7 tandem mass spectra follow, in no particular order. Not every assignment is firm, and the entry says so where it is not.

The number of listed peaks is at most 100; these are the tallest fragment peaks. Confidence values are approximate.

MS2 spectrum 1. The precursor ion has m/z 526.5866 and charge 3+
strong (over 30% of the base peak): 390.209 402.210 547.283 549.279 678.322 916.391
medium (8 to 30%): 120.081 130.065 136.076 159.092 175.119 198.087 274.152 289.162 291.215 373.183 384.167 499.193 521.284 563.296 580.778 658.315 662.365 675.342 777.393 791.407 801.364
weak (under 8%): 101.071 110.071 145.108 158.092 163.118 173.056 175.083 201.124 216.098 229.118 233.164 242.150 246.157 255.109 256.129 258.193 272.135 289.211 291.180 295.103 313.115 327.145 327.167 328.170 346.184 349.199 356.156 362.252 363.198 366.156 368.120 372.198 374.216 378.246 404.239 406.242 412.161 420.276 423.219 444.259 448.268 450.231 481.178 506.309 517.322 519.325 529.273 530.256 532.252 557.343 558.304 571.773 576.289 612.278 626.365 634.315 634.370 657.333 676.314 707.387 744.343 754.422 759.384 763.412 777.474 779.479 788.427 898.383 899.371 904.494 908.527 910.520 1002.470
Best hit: unassigned

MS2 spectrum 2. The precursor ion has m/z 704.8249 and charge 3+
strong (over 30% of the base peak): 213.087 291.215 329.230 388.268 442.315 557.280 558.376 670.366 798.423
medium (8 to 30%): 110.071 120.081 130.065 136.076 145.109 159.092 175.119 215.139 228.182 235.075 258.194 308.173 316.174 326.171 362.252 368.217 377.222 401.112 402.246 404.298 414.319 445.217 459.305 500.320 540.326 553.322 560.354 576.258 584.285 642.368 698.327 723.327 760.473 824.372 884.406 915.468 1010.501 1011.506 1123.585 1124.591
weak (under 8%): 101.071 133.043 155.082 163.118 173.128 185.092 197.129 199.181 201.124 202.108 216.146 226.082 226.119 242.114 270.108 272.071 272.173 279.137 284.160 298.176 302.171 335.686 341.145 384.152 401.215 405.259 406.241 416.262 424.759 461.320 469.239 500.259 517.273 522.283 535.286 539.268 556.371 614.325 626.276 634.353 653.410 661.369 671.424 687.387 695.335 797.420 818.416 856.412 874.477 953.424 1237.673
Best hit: no reliable match

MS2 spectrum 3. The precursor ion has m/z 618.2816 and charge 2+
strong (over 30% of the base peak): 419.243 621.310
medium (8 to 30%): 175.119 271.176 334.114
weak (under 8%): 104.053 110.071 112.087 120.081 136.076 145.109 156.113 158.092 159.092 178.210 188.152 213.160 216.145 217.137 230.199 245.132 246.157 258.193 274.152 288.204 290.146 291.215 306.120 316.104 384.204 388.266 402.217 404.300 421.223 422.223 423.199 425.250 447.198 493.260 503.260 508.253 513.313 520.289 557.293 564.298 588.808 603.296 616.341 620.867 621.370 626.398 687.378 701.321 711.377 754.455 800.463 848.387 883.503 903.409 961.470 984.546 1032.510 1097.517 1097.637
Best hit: no confident match

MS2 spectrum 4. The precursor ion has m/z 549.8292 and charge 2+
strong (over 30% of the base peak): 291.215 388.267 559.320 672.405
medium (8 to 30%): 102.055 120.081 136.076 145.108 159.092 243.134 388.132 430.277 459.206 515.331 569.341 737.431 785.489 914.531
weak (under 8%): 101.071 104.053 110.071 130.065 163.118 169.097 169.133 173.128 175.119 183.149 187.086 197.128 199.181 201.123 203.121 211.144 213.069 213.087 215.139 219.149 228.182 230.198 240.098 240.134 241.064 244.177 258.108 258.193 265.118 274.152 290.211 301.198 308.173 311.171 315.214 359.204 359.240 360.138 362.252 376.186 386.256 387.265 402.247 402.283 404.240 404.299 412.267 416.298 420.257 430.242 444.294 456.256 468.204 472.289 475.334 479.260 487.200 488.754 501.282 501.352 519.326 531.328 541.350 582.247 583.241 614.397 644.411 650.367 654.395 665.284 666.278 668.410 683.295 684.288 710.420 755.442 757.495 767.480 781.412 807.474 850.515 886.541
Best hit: no reliable match

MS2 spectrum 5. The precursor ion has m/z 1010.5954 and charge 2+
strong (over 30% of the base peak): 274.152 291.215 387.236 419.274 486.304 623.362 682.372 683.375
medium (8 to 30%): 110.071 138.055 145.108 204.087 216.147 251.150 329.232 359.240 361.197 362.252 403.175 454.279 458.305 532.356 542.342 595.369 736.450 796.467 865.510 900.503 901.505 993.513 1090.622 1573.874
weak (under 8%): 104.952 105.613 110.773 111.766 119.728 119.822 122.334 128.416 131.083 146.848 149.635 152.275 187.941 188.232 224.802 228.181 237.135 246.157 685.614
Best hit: unassigned

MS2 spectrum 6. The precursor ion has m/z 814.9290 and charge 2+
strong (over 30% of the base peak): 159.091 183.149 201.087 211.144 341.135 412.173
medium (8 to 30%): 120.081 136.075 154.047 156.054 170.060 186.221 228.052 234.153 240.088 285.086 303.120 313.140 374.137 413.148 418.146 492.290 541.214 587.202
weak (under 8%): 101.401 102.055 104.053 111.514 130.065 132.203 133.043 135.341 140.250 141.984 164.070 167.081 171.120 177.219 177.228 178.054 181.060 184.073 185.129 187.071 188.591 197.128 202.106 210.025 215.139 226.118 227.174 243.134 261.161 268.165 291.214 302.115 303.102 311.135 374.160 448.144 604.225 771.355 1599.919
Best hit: none found

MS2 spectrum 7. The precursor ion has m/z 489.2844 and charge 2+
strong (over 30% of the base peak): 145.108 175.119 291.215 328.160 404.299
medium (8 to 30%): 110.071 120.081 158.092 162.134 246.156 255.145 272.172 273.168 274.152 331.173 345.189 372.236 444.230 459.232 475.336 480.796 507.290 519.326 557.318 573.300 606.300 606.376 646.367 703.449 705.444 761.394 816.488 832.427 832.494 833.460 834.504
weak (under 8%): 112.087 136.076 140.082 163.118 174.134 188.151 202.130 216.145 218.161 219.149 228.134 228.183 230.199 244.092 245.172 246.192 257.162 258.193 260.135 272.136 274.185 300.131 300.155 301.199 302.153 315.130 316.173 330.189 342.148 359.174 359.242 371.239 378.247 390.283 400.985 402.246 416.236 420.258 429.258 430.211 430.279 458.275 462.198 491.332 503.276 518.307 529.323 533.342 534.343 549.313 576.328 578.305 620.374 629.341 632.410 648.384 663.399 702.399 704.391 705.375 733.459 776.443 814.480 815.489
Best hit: [iTRAQ4plex]-GNQIFVR - 75% / [iTRAQ4plex]-GQVFLNR - 10%
More than one peptide fits the precursor and some of the fragments.
Peak identities for the leading candidate: 112.09 = R-NH3 immonium, 120.08 = F immonium, 145.11 = intact tag, 158.09 = y1-NH3, 174.13 = a1, 175.12 = y1, 202.13 = b1, 257.16 = y2-NH3, 274.19 = y2, 316.17 = b2, 416.24 = a3, 444.23 = b3, 529.32 = a4, 534.34 = y4, 557.32 = b4, 704.39 = b5, 776.44 = y6

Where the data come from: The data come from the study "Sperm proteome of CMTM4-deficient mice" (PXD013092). Organism(s): Mus musculus. Cmtm4 knockout mice made by CRISPR-Cas9 show male infertility. Sperm proteins from pooled knockout and wild-type mice were compared by iTRAQ-labelled quantitative proteomics. Experimental condition: material: sperm; itraq mix: Cmtm4 knockout and wild type. The protease here was trypsin. Acquired on Q Exactive.